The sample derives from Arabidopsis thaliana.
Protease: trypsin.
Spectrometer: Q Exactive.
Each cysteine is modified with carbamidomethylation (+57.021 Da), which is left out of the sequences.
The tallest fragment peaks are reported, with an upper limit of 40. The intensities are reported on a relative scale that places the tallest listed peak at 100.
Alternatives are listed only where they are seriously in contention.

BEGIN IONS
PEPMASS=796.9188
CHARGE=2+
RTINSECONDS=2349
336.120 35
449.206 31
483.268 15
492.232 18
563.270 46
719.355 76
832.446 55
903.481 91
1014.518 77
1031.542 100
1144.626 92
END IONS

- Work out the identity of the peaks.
  492.232: y4
563.270: y5 +A
719.355: y7 +GV
832.446: y8 +L
903.481: y9 +A
1031.542: y10 +Q
1144.626: y11 +L
336.120: b3 +TSM[Oxidation]
449.206: b4 +L
1014.518: y10-NH3

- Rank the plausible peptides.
  1) TSM[Oxidation]LLQALGVAESEK | very strong, 99%

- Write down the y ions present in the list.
  y4, y5, y7, y8, y9, y10 and y11.